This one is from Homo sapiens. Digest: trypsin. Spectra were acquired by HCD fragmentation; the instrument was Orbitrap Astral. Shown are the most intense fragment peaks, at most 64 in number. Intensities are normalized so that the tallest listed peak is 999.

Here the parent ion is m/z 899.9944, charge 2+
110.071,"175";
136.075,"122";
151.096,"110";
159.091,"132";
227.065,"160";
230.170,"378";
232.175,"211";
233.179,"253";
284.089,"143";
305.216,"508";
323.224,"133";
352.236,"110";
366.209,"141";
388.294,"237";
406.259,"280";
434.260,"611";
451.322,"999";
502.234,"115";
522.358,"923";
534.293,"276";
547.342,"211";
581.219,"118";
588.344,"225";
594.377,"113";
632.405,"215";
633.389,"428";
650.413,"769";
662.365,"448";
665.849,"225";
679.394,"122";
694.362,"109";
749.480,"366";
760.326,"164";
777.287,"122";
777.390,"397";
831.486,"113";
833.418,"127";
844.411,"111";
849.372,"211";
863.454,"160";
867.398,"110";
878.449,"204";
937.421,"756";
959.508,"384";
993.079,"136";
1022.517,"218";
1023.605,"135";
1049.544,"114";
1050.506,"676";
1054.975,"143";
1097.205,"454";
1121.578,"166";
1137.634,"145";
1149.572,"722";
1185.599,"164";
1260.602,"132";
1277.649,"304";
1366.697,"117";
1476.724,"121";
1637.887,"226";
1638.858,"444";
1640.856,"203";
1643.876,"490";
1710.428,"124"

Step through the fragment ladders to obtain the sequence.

Precursor at m/z 899.9944 and 2+, hence neutral mass 1797.974 Da.

y series, C-terminal end first, starting from the mass of water plus a proton (19.018):
y1 451.322: +432.304 = K(+304.21)
y2 522.358: +71.036 = A
y3 650.413: +128.055 = Q
y4 749.480: +99.067 = V
y? 1137.634: +388.154 = a gap (residues unknown)
The last y ion falls 661.35 short of MH+, which corresponds to a gap (residues unknown)

b ladder (N-terminus first), start = proton (1.007):
b1 434.260: +433.253 = E with the terminal +304.21
b2 547.342: +113.082 = L/I
b3 662.365: +115.023 = D
b4 777.390: +115.025 = D
b5 937.421: +160.031 = C(+57.02)
b6 1050.506: +113.085 = L/I
b7 1149.572: +99.066 = V
b8 1277.649: +128.077 = Q
Beyond the last b ion, up to the whole peptide (MH+, less water): 503.32 = a gap (could be A + K(+304.21), in either order)

Matched to [TMTpro]-EIDDC[Carbamidomethyl]LVQAK[TMTpro], 1797.979 Da calc. The ladders do not distinguish L from I.

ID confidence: 99%
Peak labels: y1 451.322, y2 522.358, y3 650.413, y4 749.480, y7 1137.634, b1 434.260, b2 547.342, b3 662.365, b4 777.390, b5 937.421, b6 1050.506, b7 1149.572, b8 1277.649, y3-H2O 632.405, y3-NH3 633.389, b8-NH3 1260.602, a1 406.259, a6 1022.517, a7 1121.578, cleaved tag 305.216